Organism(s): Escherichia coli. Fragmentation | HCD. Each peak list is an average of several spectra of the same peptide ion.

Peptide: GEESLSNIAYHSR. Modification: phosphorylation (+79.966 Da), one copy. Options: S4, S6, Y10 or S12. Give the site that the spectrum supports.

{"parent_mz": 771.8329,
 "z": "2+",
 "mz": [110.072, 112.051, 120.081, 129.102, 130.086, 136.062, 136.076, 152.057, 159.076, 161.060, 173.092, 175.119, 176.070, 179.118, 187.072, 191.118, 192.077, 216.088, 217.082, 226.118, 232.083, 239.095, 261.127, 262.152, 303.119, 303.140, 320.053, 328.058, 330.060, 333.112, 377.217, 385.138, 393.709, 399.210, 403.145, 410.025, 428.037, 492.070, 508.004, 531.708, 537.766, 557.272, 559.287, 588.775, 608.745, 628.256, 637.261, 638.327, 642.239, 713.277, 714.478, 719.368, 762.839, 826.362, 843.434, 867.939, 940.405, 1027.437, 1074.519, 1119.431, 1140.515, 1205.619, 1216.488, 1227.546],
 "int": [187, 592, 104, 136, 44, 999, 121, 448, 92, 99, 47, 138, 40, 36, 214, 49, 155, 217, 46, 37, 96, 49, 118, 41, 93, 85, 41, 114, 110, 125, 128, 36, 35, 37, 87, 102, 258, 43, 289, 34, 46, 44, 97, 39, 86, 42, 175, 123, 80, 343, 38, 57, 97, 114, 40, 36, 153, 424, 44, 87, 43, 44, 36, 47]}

The observation of y_2 at 262.152 and y_3 at 399.210 is consistent with Y10 and inconsistent with S12. Ion evidence (y_5 at 713.277, y_6 at 826.362 and y_7 at 940.405) fits Y10, not S6. Evidence: y_5 at 713.277, y_7 at 940.405 and y_8 at 1027.437. Fits Y10. Does not fit S4. Modification site Y10, peptide GEESLSNIAY(+79.97)HSR.

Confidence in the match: almost certain, 99%
Identified fragments: y_1 +R at 175.119; y_2 +S at 262.152; y_3 +H at 399.210; y_4 +Y(+79.97) at 642.239; y_5 +A at 713.277; y_6 +I at 826.362; y_7 +N at 940.405; y_8 +S at 1027.437; y_9 +L at 1140.515; y_10 +S at 1227.546; b_2 +GE at 187.072; b_4 +ES at 403.145; b_4-H2O at 385.138; a_2 at 159.076; imm(H) at 110.072; imm(Y) at 136.076